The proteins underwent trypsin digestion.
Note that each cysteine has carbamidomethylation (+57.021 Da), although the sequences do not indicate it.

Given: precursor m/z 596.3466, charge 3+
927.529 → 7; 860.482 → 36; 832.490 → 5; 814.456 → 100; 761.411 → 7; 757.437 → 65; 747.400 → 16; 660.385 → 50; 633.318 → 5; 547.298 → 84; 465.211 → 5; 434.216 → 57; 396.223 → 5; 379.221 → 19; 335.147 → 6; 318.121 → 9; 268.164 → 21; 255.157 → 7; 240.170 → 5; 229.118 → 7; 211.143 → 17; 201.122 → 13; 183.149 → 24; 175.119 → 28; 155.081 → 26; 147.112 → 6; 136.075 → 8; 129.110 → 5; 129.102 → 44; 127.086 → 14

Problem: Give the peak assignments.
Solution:
175.12: y(1) +R
335.15: y(2) +C
434.22: y(3) +V
547.30: y(4) +I
660.39: y(5) +L
757.44: y(6) +P
379.22: y(6)++
814.46: y(7) +G
747.40: b(7)
860.48: b(8) +L
318.12: y(2)-NH3
211.14: b(2)-NH3
832.49: a(8)
127.09: int GP-CO
155.08: int GP
201.12: int DL-CO
229.12: int DL
268.16: int IGP

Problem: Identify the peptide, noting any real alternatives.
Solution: VKDLFSGLIGPLIVCR
Reliability: near certain, 98%